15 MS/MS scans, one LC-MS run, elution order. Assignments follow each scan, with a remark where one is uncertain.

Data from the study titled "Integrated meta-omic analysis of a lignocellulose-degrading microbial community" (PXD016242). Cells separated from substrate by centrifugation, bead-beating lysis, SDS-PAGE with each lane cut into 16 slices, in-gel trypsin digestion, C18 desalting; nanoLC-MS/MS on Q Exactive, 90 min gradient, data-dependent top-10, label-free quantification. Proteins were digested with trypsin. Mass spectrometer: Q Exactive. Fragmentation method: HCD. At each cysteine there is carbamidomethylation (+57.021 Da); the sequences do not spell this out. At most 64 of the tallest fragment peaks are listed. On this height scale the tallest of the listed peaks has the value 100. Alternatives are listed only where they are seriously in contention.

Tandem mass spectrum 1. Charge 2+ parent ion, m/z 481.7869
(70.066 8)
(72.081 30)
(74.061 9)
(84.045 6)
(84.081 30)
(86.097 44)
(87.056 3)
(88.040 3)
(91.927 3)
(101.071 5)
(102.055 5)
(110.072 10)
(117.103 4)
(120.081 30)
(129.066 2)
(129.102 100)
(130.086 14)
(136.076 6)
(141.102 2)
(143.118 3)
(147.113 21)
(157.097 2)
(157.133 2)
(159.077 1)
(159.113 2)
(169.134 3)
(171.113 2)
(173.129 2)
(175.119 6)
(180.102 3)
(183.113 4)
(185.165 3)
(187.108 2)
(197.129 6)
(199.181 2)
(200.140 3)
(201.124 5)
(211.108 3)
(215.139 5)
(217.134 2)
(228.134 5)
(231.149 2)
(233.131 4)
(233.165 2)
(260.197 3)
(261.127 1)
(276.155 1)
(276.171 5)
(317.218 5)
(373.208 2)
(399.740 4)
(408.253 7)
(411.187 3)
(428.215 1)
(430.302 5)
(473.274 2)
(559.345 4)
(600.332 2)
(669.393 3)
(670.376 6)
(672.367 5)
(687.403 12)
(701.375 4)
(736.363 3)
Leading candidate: FKQELGLK
Confidence in the match: 99%
Runners-up: none found
Fragment matches:
84.05	E-H2O immonium
84.08	K-NH3 immonium
86.10	L/I immonium
101.07	Q immonium
102.06	E immonium
120.08	F immonium
129.10	y1-H2O+
130.09	y1-NH3+
147.11	y1+
260.20	y2+
276.17	b2+
317.22	y3+
399.74	y7-NH3++
408.25	y7++
428.22	int QELG
430.30	y4+
473.27	p-NH3++
559.35	y5+
669.39	y6-H2O+
670.38	y6-NH3+
687.40	y6+

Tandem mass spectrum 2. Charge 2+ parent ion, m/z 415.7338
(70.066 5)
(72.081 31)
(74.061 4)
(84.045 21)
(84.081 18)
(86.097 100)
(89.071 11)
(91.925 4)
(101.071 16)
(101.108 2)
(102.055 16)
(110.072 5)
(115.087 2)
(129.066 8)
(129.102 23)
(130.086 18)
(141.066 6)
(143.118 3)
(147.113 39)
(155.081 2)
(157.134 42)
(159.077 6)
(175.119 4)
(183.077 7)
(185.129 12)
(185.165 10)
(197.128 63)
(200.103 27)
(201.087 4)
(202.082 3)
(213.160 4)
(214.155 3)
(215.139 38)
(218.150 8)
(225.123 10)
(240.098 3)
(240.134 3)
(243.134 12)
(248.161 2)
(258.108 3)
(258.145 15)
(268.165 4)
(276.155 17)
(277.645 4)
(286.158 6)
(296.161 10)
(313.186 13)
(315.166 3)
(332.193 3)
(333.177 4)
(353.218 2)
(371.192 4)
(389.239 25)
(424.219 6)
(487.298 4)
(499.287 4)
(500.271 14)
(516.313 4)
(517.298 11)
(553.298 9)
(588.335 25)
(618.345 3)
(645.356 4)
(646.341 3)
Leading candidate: ELAQLEK
Confidence in the match: 95%
Runners-up: none found
Fragment matches:
84.05	E-H2O immonium
84.08	K-NH3 immonium
86.10	L/I immonium
101.07	Q immonium
101.11	K immonium
102.06	a1+
129.10	y1-H2O+
130.09	y1-NH3+
147.11	y1+
157.13	int LA-CO
185.13	int LA
200.10	int AQ
215.14	a2+
225.12	b2-H2O+
243.13	b2+
258.15	y2-H2O+
276.16	y2+
286.16	y5-NH3++
296.16	b3-H2O+
313.19	int LAQ
371.19	int QLE
389.24	y3+
424.22	b4-H2O+
499.29	y4-H2O+
500.27	y4-NH3+
517.30	y4+
588.34	y5+

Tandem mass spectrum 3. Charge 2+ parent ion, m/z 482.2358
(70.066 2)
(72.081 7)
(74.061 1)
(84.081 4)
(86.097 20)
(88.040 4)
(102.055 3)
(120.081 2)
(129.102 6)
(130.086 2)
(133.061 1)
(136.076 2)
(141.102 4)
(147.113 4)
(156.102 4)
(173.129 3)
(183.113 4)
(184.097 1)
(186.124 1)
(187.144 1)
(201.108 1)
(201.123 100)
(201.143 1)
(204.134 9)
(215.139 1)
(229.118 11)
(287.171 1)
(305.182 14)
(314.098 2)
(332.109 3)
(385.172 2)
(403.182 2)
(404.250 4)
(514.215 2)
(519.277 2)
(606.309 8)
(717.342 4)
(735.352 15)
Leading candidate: IDESDKEK
Confidence in the match: 90%
Runners-up: none found
Fragment matches:
84.08	K-NH3 immonium
86.10	L/I immonium
88.04	D immonium
102.06	E immonium
129.10	y1-H2O+
130.09	y1-NH3+
147.11	y1+
201.12	a2+
229.12	b2+
314.10	int DES-H2O
332.11	int DES
404.25	y3+
519.28	y4+
606.31	y5+
717.34	y6-H2O+
735.35	y6+

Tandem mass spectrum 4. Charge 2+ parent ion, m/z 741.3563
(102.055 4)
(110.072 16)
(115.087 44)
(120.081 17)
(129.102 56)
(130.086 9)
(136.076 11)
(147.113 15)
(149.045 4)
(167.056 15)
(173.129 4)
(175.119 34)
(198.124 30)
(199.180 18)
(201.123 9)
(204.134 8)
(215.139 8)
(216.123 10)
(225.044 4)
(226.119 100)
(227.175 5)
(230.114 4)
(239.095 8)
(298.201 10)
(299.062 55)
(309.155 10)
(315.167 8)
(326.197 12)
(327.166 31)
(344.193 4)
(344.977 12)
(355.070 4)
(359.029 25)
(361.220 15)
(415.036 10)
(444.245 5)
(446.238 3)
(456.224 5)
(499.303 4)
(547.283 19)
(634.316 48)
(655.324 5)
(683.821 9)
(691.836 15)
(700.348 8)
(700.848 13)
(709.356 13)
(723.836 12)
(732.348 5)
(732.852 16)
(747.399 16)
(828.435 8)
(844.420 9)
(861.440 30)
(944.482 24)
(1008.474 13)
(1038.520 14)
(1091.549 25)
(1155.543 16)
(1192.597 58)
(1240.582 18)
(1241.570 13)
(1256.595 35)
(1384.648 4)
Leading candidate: none found

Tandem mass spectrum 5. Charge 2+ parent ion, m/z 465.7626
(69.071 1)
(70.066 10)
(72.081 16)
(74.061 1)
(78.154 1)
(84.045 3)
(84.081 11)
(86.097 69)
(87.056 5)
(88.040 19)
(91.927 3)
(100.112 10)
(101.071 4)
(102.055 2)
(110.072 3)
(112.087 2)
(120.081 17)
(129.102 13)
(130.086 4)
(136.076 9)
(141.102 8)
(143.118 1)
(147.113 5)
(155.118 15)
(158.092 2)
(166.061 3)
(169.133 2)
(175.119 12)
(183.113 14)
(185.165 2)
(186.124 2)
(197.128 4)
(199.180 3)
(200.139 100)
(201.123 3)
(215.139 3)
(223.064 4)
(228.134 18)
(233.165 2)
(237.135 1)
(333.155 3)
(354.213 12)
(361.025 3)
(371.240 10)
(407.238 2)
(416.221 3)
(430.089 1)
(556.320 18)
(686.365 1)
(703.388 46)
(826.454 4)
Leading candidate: NIFGQPVR
Confidence in the match: 60%
Runners-up: none found
Fragment matches:
70.07	P immonium
72.08	V immonium
84.05	Q-NH3 immonium
86.10	L/I immonium
87.06	a1+
101.07	Q immonium
112.09	R-NH3 immonium
120.08	F immonium
158.09	y1-NH3+
169.13	int PV-CO
175.12	y1+
197.13	int PV
200.14	a2+
228.13	b2+
333.16	int FGQ
354.21	y3-NH3+
371.24	y3+
556.32	y5+
686.37	y6-NH3+
703.39	y6+

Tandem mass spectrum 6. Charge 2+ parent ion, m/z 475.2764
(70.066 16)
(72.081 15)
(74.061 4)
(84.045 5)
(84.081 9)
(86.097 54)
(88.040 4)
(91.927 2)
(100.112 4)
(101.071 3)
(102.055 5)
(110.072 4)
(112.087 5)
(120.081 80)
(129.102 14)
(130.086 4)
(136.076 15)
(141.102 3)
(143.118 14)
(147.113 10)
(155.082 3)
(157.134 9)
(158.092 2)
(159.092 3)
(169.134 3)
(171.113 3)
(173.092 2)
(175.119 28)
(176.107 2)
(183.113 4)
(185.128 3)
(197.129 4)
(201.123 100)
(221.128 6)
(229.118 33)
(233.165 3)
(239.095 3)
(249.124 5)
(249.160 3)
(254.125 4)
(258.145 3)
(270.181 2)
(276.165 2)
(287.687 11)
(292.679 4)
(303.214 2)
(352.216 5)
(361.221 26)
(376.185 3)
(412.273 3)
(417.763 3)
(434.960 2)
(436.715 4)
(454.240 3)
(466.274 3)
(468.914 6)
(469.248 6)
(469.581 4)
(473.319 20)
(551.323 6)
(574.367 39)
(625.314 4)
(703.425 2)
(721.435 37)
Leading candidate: DLFTGLKR
Confidence in the match: 90%
Runners-up: none found
Fragment matches:
74.06	T immonium
84.08	K-NH3 immonium
86.10	L/I immonium
88.04	a1+
112.09	R-NH3 immonium
120.08	F immonium
143.12	int GL-CO
158.09	y1-NH3+
171.11	int GL
175.12	y1+
201.12	a2+
221.13	int FT-CO
229.12	b2+
249.12	int FT
287.69	y5++
303.21	y2+
352.22	y6-H2O++
361.22	y6++
376.19	b3+
417.76	y7++
466.27	p-H2O++
473.32	y4+
574.37	y5+
703.43	y6-H2O+
721.44	y6+

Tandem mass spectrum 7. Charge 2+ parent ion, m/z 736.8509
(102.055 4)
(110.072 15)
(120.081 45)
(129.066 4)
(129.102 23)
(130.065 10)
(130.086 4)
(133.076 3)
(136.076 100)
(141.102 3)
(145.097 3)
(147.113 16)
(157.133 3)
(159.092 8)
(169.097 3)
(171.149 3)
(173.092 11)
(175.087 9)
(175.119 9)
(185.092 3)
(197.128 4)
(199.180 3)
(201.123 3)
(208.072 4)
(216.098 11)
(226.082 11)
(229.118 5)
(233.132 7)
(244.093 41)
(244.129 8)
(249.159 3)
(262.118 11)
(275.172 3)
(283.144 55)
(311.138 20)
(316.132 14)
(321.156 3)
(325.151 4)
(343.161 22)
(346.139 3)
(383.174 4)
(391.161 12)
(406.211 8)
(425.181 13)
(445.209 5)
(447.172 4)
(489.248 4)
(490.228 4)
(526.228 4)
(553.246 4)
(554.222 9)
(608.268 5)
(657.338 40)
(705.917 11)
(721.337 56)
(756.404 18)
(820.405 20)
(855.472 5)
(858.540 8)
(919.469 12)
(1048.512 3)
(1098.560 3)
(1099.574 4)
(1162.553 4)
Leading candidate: no reliable match

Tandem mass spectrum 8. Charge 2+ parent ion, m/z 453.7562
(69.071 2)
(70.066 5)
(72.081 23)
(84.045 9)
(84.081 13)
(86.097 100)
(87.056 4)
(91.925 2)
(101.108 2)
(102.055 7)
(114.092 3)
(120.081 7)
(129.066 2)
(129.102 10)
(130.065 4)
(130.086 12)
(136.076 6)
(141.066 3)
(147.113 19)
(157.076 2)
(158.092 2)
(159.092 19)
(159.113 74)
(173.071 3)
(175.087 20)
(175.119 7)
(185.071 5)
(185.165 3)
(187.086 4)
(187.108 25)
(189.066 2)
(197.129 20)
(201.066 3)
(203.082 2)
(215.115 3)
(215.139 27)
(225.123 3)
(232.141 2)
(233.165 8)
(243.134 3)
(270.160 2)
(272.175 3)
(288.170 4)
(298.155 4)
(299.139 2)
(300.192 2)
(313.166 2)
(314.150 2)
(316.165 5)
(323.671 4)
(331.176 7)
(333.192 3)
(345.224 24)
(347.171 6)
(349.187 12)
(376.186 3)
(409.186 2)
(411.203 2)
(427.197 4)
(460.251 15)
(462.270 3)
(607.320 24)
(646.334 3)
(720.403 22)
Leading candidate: SVIFDLGR
Confidence in the match: 95%
Runners-up: none found
Fragment matches:
72.08	V immonium
86.10	L/I immonium
120.08	F immonium
158.09	y1-NH3+
159.11	a2+
175.12	y1+
187.11	b2+
215.12	y2-NH3+
232.14	y2+
300.19	b3+
345.22	y3+
376.19	int IFD
460.25	y4+
607.32	y5+
720.40	y6+

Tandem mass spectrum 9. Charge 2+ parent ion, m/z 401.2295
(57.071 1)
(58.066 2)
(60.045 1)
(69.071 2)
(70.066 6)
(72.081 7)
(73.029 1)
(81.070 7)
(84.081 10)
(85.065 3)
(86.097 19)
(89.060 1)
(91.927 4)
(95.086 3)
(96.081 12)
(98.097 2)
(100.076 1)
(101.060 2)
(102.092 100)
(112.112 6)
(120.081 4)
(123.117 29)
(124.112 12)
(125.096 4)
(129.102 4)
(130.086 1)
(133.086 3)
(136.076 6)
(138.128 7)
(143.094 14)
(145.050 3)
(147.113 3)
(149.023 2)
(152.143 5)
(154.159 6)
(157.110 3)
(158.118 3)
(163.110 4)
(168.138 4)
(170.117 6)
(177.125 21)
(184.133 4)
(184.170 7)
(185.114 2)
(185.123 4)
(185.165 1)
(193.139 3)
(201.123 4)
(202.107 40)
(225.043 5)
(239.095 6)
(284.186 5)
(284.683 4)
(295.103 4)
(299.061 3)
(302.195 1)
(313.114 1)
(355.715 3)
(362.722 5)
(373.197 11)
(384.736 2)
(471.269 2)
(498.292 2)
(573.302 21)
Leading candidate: no reliable match

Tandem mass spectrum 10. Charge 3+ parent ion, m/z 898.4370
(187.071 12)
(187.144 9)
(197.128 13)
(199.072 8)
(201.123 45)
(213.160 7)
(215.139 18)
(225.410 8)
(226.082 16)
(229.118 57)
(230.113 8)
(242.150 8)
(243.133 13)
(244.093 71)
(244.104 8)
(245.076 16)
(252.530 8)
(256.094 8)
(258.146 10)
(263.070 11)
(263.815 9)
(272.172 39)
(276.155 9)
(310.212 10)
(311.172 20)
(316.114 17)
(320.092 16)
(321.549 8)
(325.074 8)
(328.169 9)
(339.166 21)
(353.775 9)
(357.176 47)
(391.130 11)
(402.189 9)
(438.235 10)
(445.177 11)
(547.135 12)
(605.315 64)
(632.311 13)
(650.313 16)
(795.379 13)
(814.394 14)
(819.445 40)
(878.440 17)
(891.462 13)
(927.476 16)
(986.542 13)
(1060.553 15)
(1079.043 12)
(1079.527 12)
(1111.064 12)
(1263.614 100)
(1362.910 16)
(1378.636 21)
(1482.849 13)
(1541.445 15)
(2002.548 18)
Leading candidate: ENIVTEIAGIAGM[Oxidation]DPSEMTISELEK
Confidence in the match: 90%
Runners-up: none found
Fragment matches:
187.14	int TI-CO
197.13	int TI-H2O
201.12	int VT
213.16	int IV
215.14	int TI
226.08	b2-H2O+
242.15	int IAG
243.13	int EI
244.09	b2+
258.15	y2-H2O+
263.07	int M[Oxidation]D
276.16	y2+
320.09	int GM[Oxidation]D
339.17	b3-H2O+
357.18	b3+
391.13	int AGM[Oxidation]D
438.24	b4-H2O+
445.18	int PSEM
605.32	y5+
632.31	y11++
819.45	y7+
927.48	b9+
1079.53	y9+
1263.61	y11+
1378.64	y12+

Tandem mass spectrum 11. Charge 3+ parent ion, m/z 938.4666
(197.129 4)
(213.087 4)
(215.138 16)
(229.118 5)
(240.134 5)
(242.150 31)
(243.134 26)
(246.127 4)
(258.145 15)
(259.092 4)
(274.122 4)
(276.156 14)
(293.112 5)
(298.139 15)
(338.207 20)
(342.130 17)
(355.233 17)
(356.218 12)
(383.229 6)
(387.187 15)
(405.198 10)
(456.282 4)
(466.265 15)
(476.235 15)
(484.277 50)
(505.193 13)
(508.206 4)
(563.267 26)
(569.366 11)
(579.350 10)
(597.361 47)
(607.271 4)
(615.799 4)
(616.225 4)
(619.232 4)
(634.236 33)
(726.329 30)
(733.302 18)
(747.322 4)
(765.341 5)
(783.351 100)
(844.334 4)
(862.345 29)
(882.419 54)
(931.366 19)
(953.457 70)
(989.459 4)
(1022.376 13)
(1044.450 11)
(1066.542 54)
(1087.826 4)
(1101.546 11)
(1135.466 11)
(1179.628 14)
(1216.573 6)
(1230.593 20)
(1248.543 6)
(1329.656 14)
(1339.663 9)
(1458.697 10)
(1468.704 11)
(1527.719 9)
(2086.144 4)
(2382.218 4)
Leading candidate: unassigned

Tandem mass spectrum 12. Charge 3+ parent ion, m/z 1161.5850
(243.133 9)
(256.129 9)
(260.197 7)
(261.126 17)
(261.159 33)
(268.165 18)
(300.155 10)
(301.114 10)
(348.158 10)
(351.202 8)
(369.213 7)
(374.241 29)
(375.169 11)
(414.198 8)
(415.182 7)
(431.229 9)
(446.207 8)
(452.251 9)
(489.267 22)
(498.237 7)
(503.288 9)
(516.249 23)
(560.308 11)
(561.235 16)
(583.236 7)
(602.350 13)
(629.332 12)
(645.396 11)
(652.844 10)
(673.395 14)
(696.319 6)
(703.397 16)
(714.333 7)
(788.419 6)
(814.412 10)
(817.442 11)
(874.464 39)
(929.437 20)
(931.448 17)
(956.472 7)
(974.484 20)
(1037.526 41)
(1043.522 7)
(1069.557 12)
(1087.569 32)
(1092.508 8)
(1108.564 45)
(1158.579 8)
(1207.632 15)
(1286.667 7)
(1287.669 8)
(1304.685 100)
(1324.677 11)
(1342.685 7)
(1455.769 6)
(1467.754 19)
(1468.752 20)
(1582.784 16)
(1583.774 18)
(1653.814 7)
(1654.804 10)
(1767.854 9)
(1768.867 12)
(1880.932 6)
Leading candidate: no confident match

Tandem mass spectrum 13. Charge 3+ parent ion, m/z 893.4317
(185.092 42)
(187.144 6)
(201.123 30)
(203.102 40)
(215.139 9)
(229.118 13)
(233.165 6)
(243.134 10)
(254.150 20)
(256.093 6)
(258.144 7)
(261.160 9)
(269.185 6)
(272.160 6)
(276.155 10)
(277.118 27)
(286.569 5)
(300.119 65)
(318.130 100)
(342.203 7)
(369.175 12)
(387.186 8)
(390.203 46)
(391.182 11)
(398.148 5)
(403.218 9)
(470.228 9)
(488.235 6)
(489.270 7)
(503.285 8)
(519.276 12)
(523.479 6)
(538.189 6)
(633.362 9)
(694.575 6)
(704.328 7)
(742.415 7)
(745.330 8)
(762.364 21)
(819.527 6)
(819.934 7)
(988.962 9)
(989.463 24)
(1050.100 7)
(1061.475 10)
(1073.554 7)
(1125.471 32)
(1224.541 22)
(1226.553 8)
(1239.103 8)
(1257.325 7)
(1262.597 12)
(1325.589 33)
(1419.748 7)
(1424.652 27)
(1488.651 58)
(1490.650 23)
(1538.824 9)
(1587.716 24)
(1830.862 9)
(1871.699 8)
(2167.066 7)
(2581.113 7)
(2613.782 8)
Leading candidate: TTDLGTLFELVYTVTM[Oxidation]DNEKDEK
Confidence in the match: 99%
Runners-up: none found
Fragment matches:
185.09	b2-H2O+
187.14	int TL-CO
201.12	int TV
203.10	b2+
215.14	int TL
229.12	int DL
233.17	int LF-CO
243.13	int EL
254.15	int LGT-H2O
258.14	y2-H2O+
261.16	int LF
272.16	int LGT
276.16	y2+
277.12	int FE
300.12	b3-H2O+
318.13	b3+
342.20	int ELV
387.19	int TDLG
390.20	int LFE
391.18	y3+
470.23	b5-H2O+
488.24	b5+
489.27	int FELV
503.29	int LFEL
519.28	y4+
745.33	y6-NH3+
762.36	y6+
988.96	y16++
1061.48	y9-CH4SO+
1073.55	b10-H2O+
1125.47	y9+
1224.54	y10+
1325.59	y11+
1424.65	y12-CH4SO+
1488.65	y12+
1587.72	y13+

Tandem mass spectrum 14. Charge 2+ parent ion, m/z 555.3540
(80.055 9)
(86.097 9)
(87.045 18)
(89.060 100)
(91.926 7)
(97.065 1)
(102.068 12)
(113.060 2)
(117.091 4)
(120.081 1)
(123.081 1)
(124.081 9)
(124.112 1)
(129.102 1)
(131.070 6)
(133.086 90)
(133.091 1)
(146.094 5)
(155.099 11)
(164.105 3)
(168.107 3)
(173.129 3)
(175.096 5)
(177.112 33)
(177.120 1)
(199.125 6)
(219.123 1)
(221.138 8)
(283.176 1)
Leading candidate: unidentified

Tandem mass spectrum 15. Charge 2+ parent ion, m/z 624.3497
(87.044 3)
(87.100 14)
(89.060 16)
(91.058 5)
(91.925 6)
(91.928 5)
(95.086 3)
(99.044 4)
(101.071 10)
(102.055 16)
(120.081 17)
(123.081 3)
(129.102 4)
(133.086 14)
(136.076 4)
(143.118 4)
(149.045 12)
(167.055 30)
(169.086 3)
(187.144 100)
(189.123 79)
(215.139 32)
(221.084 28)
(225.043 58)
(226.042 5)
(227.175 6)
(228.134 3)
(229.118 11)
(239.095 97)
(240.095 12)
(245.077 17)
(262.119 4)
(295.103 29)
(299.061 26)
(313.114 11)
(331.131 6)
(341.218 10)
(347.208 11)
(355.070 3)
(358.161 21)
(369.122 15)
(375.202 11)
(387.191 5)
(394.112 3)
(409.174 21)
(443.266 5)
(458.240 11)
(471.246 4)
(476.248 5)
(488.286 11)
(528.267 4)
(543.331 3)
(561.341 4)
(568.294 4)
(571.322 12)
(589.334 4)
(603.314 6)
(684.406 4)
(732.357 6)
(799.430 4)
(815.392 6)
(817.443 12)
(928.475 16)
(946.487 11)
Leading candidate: TIFGGILDEILG
Confidence in the match: 95%
Runners-up: none found
Fragment matches:
102.06	E immonium
120.08	F immonium
187.14	a2+
189.12	y2+
215.14	b2+
228.13	int GGI
262.12	int FGG
341.22	int GGIL
358.16	int LDE
375.20	int IFGG
458.24	b5-H2O+
471.25	int ILDE
476.25	b5+
528.27	y5-H2O+
561.34	a6+
571.32	b6-H2O+
589.33	b6+
684.41	b7-H2O+
799.43	b8-H2O+
817.44	b8+
928.48	b9-H2O+
946.49	b9+